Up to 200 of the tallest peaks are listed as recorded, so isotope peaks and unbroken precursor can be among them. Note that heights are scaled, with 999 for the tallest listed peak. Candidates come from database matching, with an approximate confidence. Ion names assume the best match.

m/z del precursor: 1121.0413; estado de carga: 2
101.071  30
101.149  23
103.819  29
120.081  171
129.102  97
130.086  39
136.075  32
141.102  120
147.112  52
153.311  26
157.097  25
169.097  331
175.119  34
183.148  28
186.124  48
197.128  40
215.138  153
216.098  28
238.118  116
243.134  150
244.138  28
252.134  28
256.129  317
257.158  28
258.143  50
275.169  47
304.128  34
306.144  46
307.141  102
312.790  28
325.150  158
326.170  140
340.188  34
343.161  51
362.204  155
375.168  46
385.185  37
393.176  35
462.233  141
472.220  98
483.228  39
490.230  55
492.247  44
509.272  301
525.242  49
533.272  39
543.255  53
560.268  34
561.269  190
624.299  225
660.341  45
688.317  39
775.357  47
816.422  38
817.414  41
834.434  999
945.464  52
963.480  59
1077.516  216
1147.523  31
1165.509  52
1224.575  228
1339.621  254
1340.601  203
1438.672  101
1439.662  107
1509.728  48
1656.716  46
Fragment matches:
147.112 → y1 +K
275.169 → y2 +Q
362.204 → y3 +S
509.272 → y4 +F
624.299 → y5 +D
834.434 → y7 +PL
963.480 → y8 +E
1077.516 → y9 +N
1224.575 → y10 +F
1339.621 → y11 +D
1438.672 → y12 +V
1509.728 → y13 +A
243.134 → b2 +LE
340.188 → b3 +P
129.102 → y1-H2O
130.086 → y1-NH3
257.158 → y2-H2O
258.143 → y2-NH3
492.247 → y4-NH3
816.422 → y7-H2O
817.414 → y7-NH3
945.464 → y8-H2O
215.138 → a2
141.102 → PA-CO internal
169.097 → PA internal
216.098 → SQ internal
238.118 → PAS-H2O internal
256.129 → PAS internal
306.144 → SFA internal
326.170 → PLD internal
343.161 → PASS internal
393.176 → ASSF internal
490.230 → PASSF internal
560.268 → PLDFS internal
561.269 → PASSFA internal
101.071 → imm Q
120.081 → imm F
244.138 → b2 13C
Proposed sequence: LEPASSFAVDFNEPLDFSQK - 99%
Mods: none
Error: +1.9 ppm
Explained intensity: 75%
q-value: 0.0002
Protein match: Ras-responsive element-binding protein 1 (RREB1, Q92766)
Location: 886-905

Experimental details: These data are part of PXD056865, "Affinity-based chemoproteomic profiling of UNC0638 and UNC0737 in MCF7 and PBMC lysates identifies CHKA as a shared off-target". The biological source of the sample is Homo sapiens. Proteins were digested with trypsin. Data acquired on Q Exactive. The peak lists were processed by MaxQuant, which moves fragments of known charge to their 1+ m/z.